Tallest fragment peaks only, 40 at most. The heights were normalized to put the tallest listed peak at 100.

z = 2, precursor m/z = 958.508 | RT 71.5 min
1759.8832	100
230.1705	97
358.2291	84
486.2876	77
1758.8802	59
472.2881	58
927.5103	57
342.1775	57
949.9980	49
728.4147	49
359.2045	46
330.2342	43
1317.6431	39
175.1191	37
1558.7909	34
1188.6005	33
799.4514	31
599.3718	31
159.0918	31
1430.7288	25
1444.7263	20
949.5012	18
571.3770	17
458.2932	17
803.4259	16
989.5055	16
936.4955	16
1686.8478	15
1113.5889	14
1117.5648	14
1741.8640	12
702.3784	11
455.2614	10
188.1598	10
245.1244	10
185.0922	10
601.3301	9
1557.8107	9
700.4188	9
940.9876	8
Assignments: [(175.1191, "y1"), (359.2045, "y3"), (472.2881, "y4"), (601.3301, "y5"), (702.3784, "y6"), (803.4259, "y7"), (989.5055, "y8"), (1117.5648, "y9"), (1188.6005, "y10"), (1317.6431, "y11"), (1430.7288, "y12"), (1558.7909, "y13"), (358.2291, "b1"), (486.2876, "b2"), (599.3718, "b3"), (728.4147, "b4"), (799.4514, "b5"), (927.5103, "b6"), (1113.5889, "b7"), (1444.7263, "b10"), (1557.8107, "b11"), (245.1244, "y2-NH3"), (342.1775, "y3-NH3"), (455.2614, "y4-NH3"), (330.2342, "a1"), (458.2932, "a2"), (571.3770, "a3"), (700.4188, "a4"), (949.5012, "prec-H2O++"), (949.9980, "prec-NH3++"), (185.0922, "PS internal"), (159.0918, "imm W"), (230.1705, "tag ion")]
Match: (tmt)-QQIEAQWTTELPSR
Assignment confidence: 99%
Modifications: a TMT 6/10/11-plex tag on the N-terminus | Elemental formula: C81[13C]4H135N22[15N]O27 | Monoisotopic mass: 1915.0002 Da | Intensity explained: 83% | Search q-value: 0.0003 | Observed mass: 1915.001 Da | Order not fixed by the main ion series: P12-S13

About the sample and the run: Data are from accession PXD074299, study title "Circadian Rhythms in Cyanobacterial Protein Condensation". The sample was taken from Synechococcus elongatus PCC 7942 = FACHB-805. The sample: strain: PCC 7942; time: dawn; extract: insoluble pellet fraction. enzyme=trypsin. Precursors were fragmented using HCD; instrument: Orbitrap Fusion Lumos.